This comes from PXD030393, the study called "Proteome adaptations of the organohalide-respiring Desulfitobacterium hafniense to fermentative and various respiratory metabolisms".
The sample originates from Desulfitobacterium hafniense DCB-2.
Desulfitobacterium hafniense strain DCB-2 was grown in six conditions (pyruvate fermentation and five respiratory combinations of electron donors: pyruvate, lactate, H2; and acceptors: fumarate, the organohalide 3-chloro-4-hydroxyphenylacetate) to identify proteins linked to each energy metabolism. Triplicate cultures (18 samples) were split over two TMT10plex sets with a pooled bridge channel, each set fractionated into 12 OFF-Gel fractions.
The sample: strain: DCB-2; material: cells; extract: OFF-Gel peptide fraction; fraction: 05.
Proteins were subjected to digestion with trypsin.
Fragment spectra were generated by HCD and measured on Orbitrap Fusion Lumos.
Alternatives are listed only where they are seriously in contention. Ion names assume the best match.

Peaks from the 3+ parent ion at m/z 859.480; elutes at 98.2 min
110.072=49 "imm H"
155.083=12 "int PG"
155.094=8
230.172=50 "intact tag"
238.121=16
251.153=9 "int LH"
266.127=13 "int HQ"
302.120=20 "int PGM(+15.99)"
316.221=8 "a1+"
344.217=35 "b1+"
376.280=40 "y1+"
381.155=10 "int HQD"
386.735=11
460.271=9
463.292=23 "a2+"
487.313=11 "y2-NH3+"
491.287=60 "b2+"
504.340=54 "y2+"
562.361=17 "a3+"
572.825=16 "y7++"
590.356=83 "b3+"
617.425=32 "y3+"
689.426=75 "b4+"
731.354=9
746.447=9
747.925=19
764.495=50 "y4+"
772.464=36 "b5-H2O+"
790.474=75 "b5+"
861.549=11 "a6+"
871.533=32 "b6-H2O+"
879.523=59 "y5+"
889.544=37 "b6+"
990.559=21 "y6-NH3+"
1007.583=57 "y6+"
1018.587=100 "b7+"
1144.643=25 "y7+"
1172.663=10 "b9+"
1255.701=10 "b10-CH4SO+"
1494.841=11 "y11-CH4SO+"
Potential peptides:
- (+229.16)-NFVVTVEPGM(+15.99)LHQDFIQK(+229.16): 99%
Share of listed intensity explained: 93%
Protein match: FAD linked oxidase domain protein (Dhaf_4383, B8FVI6)
Position in protein: 93-110
Neutral mass: 2575.418 Da
Order not shown by the fragments: P8-G9, M10-L11